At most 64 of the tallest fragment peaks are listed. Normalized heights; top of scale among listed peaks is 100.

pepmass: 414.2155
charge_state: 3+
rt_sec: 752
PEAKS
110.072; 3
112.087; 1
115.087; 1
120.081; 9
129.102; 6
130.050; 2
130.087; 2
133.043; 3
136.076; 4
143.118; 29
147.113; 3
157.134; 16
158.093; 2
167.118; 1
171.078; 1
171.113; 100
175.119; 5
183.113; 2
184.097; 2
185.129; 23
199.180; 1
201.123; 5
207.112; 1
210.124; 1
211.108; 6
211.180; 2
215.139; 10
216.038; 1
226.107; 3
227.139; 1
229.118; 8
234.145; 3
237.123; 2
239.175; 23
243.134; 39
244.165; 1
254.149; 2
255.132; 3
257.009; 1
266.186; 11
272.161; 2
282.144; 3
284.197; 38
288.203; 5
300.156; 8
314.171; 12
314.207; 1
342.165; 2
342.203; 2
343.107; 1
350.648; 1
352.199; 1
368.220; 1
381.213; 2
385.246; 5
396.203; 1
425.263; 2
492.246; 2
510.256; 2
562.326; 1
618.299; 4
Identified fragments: [(112.09, "Imm-R-NH3"), (120.08, "Imm-F"), (129.10, "y1-H2O"), (130.09, "y1-NH3"), (147.11, "y1"), (234.15, "y2"), (381.21, "y3"), (492.25, "y4-H2O"), (510.26, "y4"), (618.30, "b6")]
Call: AFRDAGLEFSK (confidence 90%)
Modified residues: none | Elemental formula: C56H85N15O17 | Calculated mass: 1239.6248 Da | Precursor mass error: -0.1 ppm | Cleavages seen: 5 of 10 | From protein: Glucose-6-phosphate isomerase (LOC100828035, I1IQV5) | Position in protein: 276-286 | Organism: Brachypodium distachyon | Observed mass: 1239.625 Da | Residues the ladder does not order: A1-G6

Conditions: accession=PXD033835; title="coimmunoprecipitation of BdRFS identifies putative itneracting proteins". The sample material stems from Brachypodium distachyon. Sample conditions: material: leaf; health: healthy; extract: co-immunoprecipitation eluate, in-gel trypsin digest. Protein digestion was performed with trypsin. Fragmentation by HCD; spectra measured on Q Exactive HF.